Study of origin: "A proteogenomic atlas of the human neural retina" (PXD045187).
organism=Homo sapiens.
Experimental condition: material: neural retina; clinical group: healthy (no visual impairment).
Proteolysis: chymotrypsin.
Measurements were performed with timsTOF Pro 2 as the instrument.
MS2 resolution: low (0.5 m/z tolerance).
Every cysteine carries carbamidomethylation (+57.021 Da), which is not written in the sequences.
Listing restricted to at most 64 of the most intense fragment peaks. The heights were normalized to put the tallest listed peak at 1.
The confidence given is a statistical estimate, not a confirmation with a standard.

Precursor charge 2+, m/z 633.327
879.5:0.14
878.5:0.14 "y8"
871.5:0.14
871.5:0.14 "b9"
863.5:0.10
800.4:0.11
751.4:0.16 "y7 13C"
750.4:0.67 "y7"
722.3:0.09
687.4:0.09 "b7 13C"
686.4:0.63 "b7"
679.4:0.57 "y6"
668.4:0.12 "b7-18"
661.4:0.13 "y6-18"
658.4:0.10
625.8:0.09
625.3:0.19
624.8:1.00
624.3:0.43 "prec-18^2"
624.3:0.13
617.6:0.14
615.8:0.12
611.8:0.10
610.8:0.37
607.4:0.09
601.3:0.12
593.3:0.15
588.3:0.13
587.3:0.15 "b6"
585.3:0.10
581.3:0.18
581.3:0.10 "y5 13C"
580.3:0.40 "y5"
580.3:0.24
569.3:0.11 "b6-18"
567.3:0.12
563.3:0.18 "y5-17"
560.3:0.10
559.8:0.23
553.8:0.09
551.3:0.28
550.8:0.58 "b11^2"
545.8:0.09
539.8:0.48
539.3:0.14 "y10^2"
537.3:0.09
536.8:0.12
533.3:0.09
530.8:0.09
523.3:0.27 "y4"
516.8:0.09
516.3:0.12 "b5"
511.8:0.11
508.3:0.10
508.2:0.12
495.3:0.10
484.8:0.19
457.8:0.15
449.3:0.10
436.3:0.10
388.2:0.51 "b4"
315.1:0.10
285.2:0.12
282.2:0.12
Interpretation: STAQKAVGKDNF
Assignment confidence: very strong, 99%
Modifications: none
Molecular formula: C54H88N16O19
Calculated monoisotopic mass: 1264.6412 Da
Bond coverage: 8 of 11
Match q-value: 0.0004
Protein match: Dihydropyrimidinase-related protein 1 (CRMP1, Q14194)
Protein's organism: Homo sapiens
Order not shown by the fragments: S1-T2, A3-Q4, D10-N11